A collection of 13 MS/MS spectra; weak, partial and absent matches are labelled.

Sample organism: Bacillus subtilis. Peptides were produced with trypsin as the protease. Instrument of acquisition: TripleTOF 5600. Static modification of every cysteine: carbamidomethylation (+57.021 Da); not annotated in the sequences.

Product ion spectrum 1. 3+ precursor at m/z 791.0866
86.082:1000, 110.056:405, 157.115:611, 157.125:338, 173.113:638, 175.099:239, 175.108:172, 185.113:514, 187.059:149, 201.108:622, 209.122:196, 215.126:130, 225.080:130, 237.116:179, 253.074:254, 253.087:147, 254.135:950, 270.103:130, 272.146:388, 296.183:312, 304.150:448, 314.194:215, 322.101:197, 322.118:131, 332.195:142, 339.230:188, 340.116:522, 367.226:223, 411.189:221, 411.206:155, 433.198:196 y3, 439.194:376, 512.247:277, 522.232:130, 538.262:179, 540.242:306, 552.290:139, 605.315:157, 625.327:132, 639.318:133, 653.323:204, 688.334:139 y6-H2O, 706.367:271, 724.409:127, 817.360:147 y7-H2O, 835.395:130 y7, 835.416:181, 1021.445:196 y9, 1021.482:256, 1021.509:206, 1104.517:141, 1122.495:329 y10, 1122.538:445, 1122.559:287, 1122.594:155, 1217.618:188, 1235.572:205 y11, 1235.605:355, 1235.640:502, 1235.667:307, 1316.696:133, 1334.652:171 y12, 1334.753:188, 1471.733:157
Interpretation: ALSILTVSDHVLTGEETTAEER
Confidence: good, 90%

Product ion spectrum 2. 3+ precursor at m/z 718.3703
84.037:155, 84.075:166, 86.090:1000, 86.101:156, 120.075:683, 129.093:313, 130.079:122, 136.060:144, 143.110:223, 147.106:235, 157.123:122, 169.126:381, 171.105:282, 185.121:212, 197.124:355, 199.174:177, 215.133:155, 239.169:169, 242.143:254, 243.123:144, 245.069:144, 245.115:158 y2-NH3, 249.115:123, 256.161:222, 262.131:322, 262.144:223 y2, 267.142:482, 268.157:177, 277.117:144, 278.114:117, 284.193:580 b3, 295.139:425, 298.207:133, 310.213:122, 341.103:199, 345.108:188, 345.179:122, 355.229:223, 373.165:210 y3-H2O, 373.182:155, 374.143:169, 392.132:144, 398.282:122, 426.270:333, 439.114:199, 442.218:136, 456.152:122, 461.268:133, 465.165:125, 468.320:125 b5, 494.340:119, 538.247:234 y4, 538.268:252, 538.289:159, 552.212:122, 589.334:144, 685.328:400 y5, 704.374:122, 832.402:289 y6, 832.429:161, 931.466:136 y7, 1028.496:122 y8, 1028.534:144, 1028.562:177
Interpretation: GLLLAAIEDNDPVFFFEDK
Confidence: good, 90%

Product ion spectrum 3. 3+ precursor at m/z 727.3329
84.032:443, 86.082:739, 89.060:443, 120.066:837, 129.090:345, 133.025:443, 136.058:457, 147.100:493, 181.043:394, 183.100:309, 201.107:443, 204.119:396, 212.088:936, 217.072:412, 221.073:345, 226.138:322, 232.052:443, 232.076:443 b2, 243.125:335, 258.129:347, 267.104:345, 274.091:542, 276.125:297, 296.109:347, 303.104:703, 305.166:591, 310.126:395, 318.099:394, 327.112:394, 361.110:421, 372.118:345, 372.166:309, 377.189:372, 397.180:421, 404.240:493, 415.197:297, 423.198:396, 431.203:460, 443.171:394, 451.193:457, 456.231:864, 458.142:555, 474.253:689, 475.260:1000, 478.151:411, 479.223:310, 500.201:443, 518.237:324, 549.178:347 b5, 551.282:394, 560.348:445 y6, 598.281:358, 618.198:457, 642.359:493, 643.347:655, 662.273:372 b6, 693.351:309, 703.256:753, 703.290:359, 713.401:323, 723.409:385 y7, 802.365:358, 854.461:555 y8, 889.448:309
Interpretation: ACAMDISAACAGFMYGVVTGK
Confidence: good, 90%

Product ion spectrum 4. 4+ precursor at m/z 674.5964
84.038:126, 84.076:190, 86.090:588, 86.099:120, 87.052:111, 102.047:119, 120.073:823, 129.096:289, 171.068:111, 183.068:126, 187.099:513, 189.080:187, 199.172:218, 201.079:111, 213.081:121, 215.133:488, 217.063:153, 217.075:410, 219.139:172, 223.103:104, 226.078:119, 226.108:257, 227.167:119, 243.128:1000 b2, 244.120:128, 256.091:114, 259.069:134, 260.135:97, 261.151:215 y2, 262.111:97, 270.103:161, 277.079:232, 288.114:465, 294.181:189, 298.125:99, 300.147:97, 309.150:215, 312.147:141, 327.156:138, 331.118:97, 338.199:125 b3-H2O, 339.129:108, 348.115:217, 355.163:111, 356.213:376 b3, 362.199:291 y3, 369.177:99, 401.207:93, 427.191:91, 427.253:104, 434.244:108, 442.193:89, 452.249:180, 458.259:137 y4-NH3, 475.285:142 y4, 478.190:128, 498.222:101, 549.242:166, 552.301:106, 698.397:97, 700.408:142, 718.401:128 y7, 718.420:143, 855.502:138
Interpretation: IELIASENFVSEAVM(ox)EAQGSVLTNK
Confidence: tentative, 60%

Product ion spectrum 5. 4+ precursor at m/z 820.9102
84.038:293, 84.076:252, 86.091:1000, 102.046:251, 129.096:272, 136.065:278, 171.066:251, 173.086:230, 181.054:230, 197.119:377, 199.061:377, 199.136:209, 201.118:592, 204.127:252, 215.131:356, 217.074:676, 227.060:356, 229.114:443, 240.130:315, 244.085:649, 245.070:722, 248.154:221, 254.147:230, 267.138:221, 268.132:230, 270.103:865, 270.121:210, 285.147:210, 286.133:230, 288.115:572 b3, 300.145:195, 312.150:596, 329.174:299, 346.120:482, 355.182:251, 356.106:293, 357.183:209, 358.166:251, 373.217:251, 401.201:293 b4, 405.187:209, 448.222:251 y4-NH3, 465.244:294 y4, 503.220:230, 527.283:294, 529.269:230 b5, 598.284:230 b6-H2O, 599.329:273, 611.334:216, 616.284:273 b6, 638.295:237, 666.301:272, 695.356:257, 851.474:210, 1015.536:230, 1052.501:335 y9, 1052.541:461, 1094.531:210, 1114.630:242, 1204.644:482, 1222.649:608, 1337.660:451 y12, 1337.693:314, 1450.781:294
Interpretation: ATDLQSIQDEISALTDEIDGISNRTEFNGK
Confidence: tentative, 60%

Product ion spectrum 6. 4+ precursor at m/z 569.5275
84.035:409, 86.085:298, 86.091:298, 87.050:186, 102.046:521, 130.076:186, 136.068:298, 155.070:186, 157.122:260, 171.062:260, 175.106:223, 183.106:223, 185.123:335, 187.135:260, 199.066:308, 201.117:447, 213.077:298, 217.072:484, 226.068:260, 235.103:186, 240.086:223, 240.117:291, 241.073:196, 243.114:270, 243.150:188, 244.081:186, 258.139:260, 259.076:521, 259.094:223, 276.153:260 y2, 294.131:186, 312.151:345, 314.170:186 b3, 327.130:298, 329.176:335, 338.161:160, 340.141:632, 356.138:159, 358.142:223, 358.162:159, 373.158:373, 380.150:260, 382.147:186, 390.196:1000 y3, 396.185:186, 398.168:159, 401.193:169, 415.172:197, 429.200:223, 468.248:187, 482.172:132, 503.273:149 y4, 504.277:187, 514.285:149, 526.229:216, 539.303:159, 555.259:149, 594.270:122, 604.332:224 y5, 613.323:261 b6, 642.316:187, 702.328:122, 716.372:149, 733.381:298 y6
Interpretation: AIEEVAAGASEQASEVETINEK
Confidence: good, 90%

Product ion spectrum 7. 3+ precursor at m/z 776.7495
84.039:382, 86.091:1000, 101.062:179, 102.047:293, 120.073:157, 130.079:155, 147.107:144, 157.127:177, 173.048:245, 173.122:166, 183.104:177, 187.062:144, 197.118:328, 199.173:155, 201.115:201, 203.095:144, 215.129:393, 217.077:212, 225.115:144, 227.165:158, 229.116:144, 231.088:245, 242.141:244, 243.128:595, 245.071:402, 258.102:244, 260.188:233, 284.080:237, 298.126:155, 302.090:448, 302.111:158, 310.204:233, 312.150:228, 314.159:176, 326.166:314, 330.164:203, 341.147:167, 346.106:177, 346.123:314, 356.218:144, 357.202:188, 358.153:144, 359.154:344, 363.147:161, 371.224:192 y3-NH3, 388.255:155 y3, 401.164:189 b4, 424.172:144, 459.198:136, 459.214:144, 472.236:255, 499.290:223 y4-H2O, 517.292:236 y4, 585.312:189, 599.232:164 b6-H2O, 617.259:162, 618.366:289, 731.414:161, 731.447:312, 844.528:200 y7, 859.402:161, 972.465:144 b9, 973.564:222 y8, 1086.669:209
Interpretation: DGEVTDEILQAALEIITEQLK
Confidence: good, 90%

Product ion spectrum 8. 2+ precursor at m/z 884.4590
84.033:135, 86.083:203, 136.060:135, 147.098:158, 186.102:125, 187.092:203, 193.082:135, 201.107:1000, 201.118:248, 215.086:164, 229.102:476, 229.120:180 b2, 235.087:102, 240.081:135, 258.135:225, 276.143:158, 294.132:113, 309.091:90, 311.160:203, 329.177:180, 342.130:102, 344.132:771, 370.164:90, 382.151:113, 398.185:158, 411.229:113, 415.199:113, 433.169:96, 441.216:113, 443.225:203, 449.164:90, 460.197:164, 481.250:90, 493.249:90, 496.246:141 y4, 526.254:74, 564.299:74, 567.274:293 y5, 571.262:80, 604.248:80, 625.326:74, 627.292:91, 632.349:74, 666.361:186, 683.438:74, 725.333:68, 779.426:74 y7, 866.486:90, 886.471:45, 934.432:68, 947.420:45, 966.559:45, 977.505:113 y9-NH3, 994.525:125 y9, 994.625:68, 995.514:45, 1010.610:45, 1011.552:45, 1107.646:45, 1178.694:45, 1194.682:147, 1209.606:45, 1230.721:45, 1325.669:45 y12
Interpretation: DIDVMSIQSLVAGYEK
Confidence: good, 90%

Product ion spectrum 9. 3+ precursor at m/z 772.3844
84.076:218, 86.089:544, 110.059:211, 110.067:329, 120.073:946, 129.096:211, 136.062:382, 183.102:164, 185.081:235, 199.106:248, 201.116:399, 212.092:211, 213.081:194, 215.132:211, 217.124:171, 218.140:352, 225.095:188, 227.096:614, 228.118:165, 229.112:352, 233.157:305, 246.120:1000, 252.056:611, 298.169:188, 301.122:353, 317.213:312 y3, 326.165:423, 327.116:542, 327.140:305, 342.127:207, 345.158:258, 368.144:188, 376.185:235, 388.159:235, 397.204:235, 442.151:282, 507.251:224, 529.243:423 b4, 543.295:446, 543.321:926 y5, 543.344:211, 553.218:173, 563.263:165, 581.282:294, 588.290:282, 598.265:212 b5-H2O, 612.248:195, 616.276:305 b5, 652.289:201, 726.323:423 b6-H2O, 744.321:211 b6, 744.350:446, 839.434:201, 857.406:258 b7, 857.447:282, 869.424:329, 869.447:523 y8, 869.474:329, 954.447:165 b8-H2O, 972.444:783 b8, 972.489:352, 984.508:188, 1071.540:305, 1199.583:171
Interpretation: DLYHSQLDVFLDPNDPEVAK
Confidence: good, 90%

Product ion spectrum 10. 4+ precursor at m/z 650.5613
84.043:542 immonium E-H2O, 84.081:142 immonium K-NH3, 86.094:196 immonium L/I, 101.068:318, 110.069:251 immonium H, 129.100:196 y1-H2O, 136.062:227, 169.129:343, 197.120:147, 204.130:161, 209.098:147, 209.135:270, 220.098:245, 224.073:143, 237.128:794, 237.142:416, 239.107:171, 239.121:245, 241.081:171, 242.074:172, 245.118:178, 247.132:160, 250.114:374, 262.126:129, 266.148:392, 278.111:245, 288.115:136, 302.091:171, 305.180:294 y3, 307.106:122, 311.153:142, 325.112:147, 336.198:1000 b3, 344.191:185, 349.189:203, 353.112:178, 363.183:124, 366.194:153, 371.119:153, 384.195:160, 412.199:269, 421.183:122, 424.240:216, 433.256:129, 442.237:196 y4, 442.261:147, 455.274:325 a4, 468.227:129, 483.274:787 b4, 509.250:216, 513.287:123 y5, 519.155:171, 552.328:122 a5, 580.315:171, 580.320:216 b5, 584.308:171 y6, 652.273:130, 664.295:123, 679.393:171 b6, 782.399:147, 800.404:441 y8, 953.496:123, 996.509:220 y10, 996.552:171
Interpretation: VHVFPVQEDGSLQS(ph)PVSEAAHTGK
Confidence: fair, 75%
Next best: VHVFPVQEDGS(ph)LQSPVSEAAHTGK (speculative, 10%)

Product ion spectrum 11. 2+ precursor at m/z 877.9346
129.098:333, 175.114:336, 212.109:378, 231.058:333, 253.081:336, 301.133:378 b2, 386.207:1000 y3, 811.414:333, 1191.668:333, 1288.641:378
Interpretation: YHRRPGSM(ox)GPVDPNR
Confidence: tentative, 60%

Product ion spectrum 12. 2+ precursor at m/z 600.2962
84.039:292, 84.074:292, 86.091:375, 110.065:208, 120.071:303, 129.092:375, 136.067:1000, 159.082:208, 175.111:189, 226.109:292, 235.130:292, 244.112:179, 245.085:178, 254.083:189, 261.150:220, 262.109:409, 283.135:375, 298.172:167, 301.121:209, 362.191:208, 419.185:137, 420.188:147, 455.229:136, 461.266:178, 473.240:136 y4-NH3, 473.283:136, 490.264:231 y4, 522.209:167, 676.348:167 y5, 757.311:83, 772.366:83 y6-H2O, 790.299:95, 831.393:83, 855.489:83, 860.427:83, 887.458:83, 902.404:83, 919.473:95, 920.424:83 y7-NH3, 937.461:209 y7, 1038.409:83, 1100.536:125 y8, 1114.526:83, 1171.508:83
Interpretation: VYFNWQTNK
Confidence: good, 90%

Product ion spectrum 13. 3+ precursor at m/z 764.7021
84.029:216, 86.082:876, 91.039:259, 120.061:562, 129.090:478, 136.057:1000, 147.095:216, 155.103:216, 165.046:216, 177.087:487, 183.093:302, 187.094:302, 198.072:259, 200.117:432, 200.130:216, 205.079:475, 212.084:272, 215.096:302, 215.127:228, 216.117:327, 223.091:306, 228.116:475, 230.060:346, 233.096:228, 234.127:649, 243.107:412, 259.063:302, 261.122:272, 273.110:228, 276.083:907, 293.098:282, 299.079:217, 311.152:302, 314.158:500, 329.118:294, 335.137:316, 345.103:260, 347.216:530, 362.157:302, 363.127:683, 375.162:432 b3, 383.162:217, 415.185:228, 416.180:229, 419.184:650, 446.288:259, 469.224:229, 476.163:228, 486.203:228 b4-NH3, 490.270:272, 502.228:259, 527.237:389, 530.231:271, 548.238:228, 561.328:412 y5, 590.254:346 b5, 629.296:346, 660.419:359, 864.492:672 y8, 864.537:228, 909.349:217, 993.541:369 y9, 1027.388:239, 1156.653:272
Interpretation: NIM(ox)QSMVDNSYEGFVDVISK
Confidence: fair, 75%
Next best: NIMQSM(ox)VDNSYEGFVDVISK (speculative, 15%)